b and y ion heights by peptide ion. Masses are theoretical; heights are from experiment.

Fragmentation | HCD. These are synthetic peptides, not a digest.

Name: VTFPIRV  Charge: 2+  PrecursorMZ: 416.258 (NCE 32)
201.123 16 b2
242.666 26 y4(2+)
274.187 3 y2
316.200 5 y5(2+)
387.271 9 y3
484.324 100 y4
631.393 69 y5
714.430 2 b6
732.440 37 y6

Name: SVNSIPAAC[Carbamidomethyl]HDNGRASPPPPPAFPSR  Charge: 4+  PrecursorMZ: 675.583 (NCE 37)
175.119 18 y1
187.108 63 b2
301.151 19 b3
337.685 4 y6(2+)
359.204 11 y3
386.211 23 y7(2+)
388.183 18 b4
434.737 18 y8(2+)
483.264 29 y9(2+)
506.272 6 y4
531.790 18 y10(2+)
577.309 9 y5
653.980 4 y18(3+)
674.362 89 y6
677.659 4 y19(3+)
701.338 8 y20(3+)
717.386 6 y14(2+)
733.689 30 y21(3+)
771.415 86 y7
774.408 54 y15(2+)
819.376 6 b16(2+)
831.921 22 y16(2+)
868.468 62 y8
900.450 30 y17(2+)
964.955 6 b19(2+)
965.520 37 y9
980.466 20 y18(2+)
1015.984 25 y19(2+)
1051.503 19 y20(2+)
1062.573 23 y10
1100.029 100 y21(2+)
1149.605 5 y11
1156.571 3 y22(2+)
1220.642 6 y12

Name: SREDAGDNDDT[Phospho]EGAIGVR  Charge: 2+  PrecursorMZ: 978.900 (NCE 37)
175.119 44 y1
244.140 14 b2
274.187 8 y2
331.209 34 y3
444.293 17 y4
488.210 90 b4
515.330 9 y5
559.247 12 b5
572.352 56 y6
616.269 8 b6
701.394 34 y7
731.295 100 b7
845.338 11 b8
960.365 49 b9
1075.392 47 b10

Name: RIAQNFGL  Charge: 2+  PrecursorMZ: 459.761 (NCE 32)
132.102 28 y1
189.123 27 y2
235.148 3 b4(2+)
270.192 8 b2
292.169 4 b5(2+)
336.192 3 y3
341.230 19 b3
365.703 3 b6(2+)
469.288 33 b4
583.331 100 b5
730.399 17 b6
787.421 24 b7

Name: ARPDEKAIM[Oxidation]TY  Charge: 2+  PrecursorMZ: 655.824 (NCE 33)
182.081 31 y1
228.146 36 b2
283.129 43 y2
349.185 5 b6(2+)
384.704 21 b7(2+)
430.164 21 y3
440.225 52 b4
441.246 19 b8(2+)
514.763 14 b9(2+)
565.287 21 b10(2+)
569.268 29 b5
697.363 45 b6
742.380 2 y6
768.400 81 b7
871.423 10 y7
881.484 100 b8
1028.519 17 b9
1083.503 12 y9

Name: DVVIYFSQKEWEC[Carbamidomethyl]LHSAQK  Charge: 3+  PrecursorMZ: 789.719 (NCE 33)
147.113 18 y1
215.103 100 b2
275.171 8 y2
314.171 78 b3
346.208 10 y3
427.255 11 b4
433.241 29 y4
570.299 22 y5
683.383 9 y6
708.340 12 y11(2+)
772.370 4 y12(2+)
815.886 23 y13(2+)
843.414 14 y7
889.420 35 y14(2+)
970.952 44 y15(2+)
972.457 15 y8
1027.494 19 y16(2+)
1077.028 12 y17(2+)
1158.536 25 y9
1287.579 19 y10
1415.674 14 y11

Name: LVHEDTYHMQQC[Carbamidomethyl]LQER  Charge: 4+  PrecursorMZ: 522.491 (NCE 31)
175.119 16 y1
213.160 4 b2
273.156 1 y4(2+)
304.162 25 y2
350.219 12 b3
418.857 2 b10(3+)
432.220 100 y3
461.543 11 b11(3+)
498.233 14 b8(2+)
514.887 2 b12(3+)
545.304 45 y4
563.753 8 b9(2+)
625.602 5 y14(3+)
627.782 46 b10(2+)
691.812 44 b11(2+)
695.336 2 b6
705.335 17 y5
771.827 12 b12(2+)
858.399 2 b7
995.458 4 b8
1126.499 2 b9